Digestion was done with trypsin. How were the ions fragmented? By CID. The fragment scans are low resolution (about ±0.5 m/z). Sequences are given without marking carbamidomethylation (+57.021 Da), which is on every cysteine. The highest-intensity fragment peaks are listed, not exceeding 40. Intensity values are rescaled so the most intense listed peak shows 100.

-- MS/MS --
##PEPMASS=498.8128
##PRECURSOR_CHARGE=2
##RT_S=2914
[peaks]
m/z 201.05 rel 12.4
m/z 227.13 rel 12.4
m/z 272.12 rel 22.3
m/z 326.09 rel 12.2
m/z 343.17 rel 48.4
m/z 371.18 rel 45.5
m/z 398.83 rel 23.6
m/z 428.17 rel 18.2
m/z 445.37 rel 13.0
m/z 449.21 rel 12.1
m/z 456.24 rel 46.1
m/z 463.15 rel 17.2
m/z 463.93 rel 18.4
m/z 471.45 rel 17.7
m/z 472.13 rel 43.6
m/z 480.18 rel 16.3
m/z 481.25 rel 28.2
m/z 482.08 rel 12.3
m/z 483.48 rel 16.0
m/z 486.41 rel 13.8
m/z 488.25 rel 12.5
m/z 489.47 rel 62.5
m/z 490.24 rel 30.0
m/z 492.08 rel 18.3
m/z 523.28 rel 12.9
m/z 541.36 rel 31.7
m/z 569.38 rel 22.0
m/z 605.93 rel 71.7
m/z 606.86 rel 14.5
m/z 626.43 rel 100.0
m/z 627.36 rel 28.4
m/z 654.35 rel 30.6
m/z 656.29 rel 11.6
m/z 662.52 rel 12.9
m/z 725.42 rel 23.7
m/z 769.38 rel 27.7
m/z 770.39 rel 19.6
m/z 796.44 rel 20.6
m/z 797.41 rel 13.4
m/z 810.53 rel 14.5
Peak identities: y3 (343.17), y4 (456.24), y5 (569.38), y6 (626.43), y7 (725.42), y8 (796.44), y8^2 (398.83), b2 (201.05), b3 (272.12), b4 (371.18), b5 (428.17), b6 (541.36), b7 (654.35), b6-H2O (523.28), precursor-H2O^2 (489.47), y6 13C (627.36), y8 13C (797.41)
First choice: SLAVGIIPAR
Assignment confidence: 99%
Not ruled out: none found
Chemical formula: C45H81N13O12; Matched intensity: 55%; Backbone bonds with an ion: 6 of 9; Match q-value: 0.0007; Neutral mass: 995.611 Da